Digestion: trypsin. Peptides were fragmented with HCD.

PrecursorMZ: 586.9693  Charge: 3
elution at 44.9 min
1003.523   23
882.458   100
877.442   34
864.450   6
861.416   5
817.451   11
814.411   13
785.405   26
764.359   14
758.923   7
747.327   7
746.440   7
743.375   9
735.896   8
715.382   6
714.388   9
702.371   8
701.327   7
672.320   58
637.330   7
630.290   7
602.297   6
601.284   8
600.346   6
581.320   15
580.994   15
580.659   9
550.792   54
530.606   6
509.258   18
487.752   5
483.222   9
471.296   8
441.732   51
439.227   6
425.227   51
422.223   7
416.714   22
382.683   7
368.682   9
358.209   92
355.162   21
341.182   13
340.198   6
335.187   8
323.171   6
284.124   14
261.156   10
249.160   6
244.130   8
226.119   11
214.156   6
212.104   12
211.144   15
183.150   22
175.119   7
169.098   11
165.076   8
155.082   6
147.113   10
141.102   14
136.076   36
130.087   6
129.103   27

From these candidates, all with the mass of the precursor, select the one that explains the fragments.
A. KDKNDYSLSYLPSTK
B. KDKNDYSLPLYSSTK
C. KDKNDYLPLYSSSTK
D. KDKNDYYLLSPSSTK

Choose C, KDKNDYLPLYSSSTK. Compare the matched b and y ions: 7 for A, 8 for B, 13 for C and 8 for D.

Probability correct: 99%
Explained peaks: 129.103 = y1-H2O; 130.087 = y1-NH3; 136.076 = Y immonium; 147.113 = y1; 183.150 = int(LP-CO); 211.144 = int(LP); 226.119 = b2-H2O; 244.130 = b2; 382.683 = b6++; 422.223 = y4; 439.227 = b7++; 441.732 = y8++; 487.752 = b8++; 509.258 = y5; 672.320 = y6; 747.327 = b6-NH3; 764.359 = b6; 785.405 = y7; 864.450 = y8-H2O; 877.442 = b7; 882.458 = y8